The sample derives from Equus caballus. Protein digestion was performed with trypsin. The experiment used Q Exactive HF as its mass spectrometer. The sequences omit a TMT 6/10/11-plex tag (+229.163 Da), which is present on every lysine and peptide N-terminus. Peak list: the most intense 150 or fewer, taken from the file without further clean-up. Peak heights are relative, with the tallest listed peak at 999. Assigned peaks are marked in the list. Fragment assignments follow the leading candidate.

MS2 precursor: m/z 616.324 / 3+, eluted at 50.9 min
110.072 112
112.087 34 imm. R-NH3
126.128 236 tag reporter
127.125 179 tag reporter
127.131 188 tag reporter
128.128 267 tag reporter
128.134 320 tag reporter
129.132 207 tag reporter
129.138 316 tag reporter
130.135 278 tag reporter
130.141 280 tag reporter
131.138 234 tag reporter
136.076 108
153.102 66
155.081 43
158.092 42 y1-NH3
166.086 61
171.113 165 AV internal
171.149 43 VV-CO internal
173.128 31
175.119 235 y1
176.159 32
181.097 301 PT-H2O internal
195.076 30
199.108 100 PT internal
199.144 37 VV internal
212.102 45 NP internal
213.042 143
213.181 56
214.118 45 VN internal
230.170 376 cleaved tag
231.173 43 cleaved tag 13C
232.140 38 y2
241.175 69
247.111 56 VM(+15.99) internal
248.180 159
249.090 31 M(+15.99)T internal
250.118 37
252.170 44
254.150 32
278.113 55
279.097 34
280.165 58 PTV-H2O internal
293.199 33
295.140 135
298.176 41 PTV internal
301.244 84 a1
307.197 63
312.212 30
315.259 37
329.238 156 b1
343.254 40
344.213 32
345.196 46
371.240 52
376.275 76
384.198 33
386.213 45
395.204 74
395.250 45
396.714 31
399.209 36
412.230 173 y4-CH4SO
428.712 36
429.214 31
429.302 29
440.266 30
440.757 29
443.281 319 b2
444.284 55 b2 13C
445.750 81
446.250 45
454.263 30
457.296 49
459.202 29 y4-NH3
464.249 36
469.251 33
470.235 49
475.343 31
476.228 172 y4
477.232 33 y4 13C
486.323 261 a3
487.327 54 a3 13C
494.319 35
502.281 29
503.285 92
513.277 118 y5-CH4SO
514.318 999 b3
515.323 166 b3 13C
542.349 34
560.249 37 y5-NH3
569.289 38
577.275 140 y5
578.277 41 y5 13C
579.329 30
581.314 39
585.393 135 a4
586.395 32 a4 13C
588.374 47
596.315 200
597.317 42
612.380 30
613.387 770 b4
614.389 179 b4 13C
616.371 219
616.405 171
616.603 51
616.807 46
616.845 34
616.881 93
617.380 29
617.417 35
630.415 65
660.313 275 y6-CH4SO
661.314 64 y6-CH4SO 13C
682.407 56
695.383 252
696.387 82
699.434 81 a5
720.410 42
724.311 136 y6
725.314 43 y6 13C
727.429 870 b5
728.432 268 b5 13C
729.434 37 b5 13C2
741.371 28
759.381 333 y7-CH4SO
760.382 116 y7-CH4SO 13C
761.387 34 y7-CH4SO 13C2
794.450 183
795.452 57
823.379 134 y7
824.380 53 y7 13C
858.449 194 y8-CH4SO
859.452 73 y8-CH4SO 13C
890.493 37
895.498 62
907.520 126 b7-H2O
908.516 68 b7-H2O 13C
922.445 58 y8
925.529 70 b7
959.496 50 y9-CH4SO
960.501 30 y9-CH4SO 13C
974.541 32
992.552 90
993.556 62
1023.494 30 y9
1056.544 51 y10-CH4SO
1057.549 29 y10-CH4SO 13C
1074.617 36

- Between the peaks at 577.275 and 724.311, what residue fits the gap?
  It works out to 147.036, which fits methionine (M) with oxidation (residue mass 147.035).

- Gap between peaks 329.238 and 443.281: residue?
  The observed gap, 114.043, agrees with the residue mass of asparagine (N), 114.043.

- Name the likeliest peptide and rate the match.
  VNAVNPTVVM(+15.99)TPM(+15.99)GR, 99%

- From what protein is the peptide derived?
  L-xylulose reductase (DCXR, F6ZAZ2), residues 174 to 188.

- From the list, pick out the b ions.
  b1, b2, b3, b4, b5 and b7.

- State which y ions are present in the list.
  y1, y2, y4, y5, y6, y7, y8 and y9.